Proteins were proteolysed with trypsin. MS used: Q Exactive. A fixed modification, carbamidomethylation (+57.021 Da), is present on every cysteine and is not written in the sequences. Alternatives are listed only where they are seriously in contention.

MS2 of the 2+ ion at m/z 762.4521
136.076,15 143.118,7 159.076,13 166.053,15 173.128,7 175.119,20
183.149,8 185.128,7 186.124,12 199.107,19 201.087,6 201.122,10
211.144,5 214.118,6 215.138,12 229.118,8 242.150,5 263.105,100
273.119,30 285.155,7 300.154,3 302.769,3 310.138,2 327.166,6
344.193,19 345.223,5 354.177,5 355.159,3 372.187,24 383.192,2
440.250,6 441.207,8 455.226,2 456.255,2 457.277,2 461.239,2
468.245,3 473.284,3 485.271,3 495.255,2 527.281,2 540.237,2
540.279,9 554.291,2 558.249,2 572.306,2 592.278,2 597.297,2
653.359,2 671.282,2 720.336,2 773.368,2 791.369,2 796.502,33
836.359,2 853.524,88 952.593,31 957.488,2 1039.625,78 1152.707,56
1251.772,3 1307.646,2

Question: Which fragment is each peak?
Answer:
  175.119 y1+ +R
  345.223 y3+ +GL
  473.284 y4+ +Q
  796.502 y7+ +PLL
  853.524 y8+ +G
  952.593 y9+ +V
  1039.625 y10+ +S
  1152.707 y11+ +L
  1251.772 y12+ +V
  159.076 b2+ +SA
  273.119 b3+ +N
  372.187 b4+ +V
  485.271 b5+ +L
  572.306 b6+ +S
  456.255 y4-NH3+
  354.177 b4-H2O+
  355.159 b4-NH3+
  468.245 b5-NH3+
  554.291 b6-H2O+
  653.359 b7-H2O+
  344.193 a4+
  457.277 a5+
  173.128 int(LS-CO)
  183.149 int(PL-CO)
  186.124 int(NV-CO)
  201.122 int(LS)
  211.144 int(PL)
  214.118 int(NV)
  242.150 int(LQ)
  285.155 int(ANV)

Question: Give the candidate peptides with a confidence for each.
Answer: SANVLSVGPLLQGLR
Posterior probability: 99%

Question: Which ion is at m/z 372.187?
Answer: The m/z 372.187 peak is b4+, meaning the first 4 residues (SANV), charge 1+.

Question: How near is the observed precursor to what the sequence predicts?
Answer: With a calculated m/z of 762.4488, the error comes to +4.3 ppm.

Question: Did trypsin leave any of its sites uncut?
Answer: None were missed.

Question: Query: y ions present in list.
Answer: y1, y3, y4, y7, y8, y9, y10, y11 and y12.